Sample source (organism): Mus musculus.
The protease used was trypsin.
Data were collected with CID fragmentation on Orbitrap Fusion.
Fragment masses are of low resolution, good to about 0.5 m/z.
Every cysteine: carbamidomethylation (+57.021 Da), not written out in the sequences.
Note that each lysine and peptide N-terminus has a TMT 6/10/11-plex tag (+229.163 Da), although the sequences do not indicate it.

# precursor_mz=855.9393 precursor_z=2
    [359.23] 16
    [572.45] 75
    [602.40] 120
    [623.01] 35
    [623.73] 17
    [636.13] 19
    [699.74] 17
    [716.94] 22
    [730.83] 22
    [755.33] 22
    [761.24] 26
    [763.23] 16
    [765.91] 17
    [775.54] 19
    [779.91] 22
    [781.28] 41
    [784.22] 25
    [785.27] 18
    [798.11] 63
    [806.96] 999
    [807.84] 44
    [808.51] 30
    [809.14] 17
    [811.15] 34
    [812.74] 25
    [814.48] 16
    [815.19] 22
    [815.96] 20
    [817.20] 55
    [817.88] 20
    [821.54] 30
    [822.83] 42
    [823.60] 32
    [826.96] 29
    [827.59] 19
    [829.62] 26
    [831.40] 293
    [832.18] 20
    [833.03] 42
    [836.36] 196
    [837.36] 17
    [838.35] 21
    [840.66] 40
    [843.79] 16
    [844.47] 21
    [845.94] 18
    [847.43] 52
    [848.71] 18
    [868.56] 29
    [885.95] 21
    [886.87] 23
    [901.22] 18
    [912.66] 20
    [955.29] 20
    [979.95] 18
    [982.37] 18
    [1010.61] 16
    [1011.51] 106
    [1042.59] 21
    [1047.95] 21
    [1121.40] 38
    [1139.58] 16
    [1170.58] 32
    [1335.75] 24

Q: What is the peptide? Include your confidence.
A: LNDELQS[Phospho]PEK
Confidence: very high, 99%

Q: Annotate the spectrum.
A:
602.40: y3
572.45: b3
1335.75: b9
1121.40: y7-H2O
1011.51: b7-H3PO4
806.96: precursor-H3PO4^2